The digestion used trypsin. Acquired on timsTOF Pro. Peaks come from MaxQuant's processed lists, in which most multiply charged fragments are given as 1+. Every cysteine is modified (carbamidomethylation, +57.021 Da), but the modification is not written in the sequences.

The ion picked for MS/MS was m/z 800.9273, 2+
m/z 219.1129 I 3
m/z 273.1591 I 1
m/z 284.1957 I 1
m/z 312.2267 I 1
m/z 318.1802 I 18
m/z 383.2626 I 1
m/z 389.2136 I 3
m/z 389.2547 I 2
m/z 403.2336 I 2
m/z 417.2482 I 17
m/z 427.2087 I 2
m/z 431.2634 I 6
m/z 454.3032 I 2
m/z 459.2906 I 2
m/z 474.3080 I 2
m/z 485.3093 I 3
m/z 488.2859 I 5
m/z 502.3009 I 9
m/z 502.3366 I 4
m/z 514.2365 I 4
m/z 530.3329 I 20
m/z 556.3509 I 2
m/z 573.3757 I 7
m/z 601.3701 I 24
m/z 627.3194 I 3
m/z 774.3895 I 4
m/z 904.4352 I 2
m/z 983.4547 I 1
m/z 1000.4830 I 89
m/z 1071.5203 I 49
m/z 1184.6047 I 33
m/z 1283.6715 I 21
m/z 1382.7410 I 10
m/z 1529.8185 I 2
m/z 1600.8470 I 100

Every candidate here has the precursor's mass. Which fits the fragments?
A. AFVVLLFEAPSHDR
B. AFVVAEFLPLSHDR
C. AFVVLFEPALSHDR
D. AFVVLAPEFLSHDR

Answer D: AFVVLAPEFLSHDR.

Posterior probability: 99%
Peaks accounted for: 427.2087 = y3, 514.2365 = y4, 627.3194 = y5, 774.3895 = y6, 1000.4830 = y8, 1071.5203 = y9, 1184.6047 = y10, 1283.6715 = y11, 1382.7410 = y12, 1529.8185 = y13, 219.1129 = b2, 318.1802 = b3, 417.2482 = b4, 530.3329 = b5, 601.3701 = b6, 983.4547 = y8-NH3, 389.2547 = a4, 502.3366 = a5, 573.3757 = a6, 1600.8470 = prec, 284.1957 = internal VLA, 312.2267 = internal VVL, 383.2626 = internal VVLA